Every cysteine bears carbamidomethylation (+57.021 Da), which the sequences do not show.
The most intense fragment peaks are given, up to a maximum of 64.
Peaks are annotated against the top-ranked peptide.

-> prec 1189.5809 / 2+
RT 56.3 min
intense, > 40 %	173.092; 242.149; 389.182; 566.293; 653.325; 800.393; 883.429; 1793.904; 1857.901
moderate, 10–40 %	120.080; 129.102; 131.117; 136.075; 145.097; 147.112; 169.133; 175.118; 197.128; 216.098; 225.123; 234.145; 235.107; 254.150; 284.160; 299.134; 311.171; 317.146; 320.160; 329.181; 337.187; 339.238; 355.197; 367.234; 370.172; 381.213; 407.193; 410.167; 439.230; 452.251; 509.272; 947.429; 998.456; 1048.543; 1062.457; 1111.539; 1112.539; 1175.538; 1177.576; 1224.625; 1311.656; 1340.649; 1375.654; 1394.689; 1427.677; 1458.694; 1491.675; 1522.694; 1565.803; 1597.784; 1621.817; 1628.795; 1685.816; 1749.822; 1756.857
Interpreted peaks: 120.080 imm(F); 129.102 y1-H2O; 147.112 y1; 225.123 b2-NH3; 234.145 y2; 242.149 b2; 299.134 internal-SQT-H2O; 311.171 b3-H2O; 317.146 internal-SQT; 329.181 b3; 381.213 y3; 439.230 b4-H2O; 452.251 y4; 509.272 y5; 566.293 y6; 653.325 y7; 800.393 y8; 883.429 y9-CH4SO; 947.429 y9; 998.456 y10-CH4SO; 1062.457 y10; 1111.539 y11-CH4SO; 1175.538 y11; 1224.625 y12-CH4SO; 1311.656 y13-CH4SO; 1375.654 y13; 1458.694 y14-CH4SO; 1522.694 y14; 1628.795 y16-CH4SO; 1685.816 y17-CH4SO; 1749.822 y17; 1756.857 y18-CH4SO
Best match: LQSQTAGGLM(ox)SLLDM(ox)FSGGAFSK
Confidence: probable, 90%
Could also be: none close
Error: +7.5 ppm
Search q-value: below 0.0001
Source protein: Protein translocase subunit SecY (secY, A0A0H5B617)
Residues: 50-72
Species: Prevotella intermedia
Precursor neutral mass: 2377.147 Da
Order taken from the database: L1-Q2, Q4-A6, G7-L9, S11-L12
Likely interfering peptide: TAFSIPVGISYEYENVM(ox)LTAR/2 at m/z 1189.09, with 173.092 b2; 175.118 y1; 320.160 b3; 407.193 b4; 1112.539 y9; 1491.675 y12; 1857.901 y16

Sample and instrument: organism=Prevotella intermedia ATCC 25611 = DSM 20706. Proteins were proteolysed with trypsin. Instrument | Orbitrap Fusion Lumos.